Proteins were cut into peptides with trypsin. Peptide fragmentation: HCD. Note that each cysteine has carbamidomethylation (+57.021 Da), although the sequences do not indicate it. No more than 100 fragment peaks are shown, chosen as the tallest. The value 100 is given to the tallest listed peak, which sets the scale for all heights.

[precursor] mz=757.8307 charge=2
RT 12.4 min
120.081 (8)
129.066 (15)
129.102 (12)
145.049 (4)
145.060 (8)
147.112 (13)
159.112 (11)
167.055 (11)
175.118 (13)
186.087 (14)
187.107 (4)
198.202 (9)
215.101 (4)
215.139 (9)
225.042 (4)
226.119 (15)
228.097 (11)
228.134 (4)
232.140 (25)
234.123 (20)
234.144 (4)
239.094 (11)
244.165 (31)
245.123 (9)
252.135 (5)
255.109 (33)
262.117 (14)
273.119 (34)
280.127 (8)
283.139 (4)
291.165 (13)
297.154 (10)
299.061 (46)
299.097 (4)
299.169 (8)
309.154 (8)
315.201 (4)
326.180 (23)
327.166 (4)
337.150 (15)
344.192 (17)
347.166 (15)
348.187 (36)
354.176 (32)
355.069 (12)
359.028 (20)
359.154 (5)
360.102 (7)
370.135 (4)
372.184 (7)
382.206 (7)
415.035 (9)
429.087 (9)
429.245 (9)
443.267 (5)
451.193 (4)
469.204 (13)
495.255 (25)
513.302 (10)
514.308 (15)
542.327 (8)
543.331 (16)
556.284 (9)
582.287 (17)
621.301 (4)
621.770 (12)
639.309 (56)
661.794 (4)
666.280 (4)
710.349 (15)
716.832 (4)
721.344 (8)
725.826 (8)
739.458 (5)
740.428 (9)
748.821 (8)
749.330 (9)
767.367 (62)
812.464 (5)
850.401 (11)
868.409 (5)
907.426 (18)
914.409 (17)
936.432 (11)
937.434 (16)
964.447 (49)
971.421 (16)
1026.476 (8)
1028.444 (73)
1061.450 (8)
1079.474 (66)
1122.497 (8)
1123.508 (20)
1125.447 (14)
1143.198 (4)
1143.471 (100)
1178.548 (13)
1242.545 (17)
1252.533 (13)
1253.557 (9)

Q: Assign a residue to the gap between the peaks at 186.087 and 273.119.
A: Gap: 87.032 | Match: serine (S) | Residue mass: 87.032

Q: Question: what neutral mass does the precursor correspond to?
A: From (m/z − 1.00728) × 2 we get 1513.647 Da.

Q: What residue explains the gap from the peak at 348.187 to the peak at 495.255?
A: The match is phenylalanine (F): gap 147.068, residue mass 147.068.

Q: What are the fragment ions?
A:
- 120.081: imm. F
- 129.066: b2
- 129.102: y1-18
- 145.060: int(GS)
- 147.112: y1
- 159.112: int(SV-28)
- 186.087: b3
- 187.107: int(SV)
- 215.101: int(VD)
- 234.144: y2
- 245.123: a4
- 255.109: b4-18
- 262.117: int(FGG)
- 273.119: b4
- 291.165: y3
- 344.192: a5
- 348.187: y4
- 354.176: b5-18
- 359.154: int(GSVD)
- 372.184: b5
- 469.204: b6-18
- 495.255: y5
- 582.287: y6
- 621.301: y7-18
- 621.770: y14^2
- 639.309: y7
- 710.349: y8
- 725.826: parent-64^2
- 748.821: parent-18^2
- 767.367: y9
- 850.401: y10-64
- 907.426: y11-64
- 914.409: y10
- 964.447: y12-64
- 971.421: y11
- 1028.444: y12
- 1079.474: y13-64
- 1143.471: y13
- 1178.548: y14-64
- 1242.545: y14

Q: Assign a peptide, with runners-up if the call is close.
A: GAGSVDGGM[Oxidation]GAGSFGGSK
Reliability: near certain, 99%
Not ruled out: none

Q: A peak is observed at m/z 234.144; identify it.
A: The ion y2 accounts for m/z 234.144: the last 2 residues (SK), charge 1+.

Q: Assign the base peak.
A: The ion at m/z 1143.471 is y13, corresponding to the last 13 residues (DGGMGAGSFGGSK), charge 1+.

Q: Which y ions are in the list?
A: y1, y2, y3, y4, y5, y6, y7, y8, y9, y10, y11, y12, y13 and y14.

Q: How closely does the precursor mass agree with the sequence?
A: Theory gives m/z 757.8306; the error is then +0.1 ppm.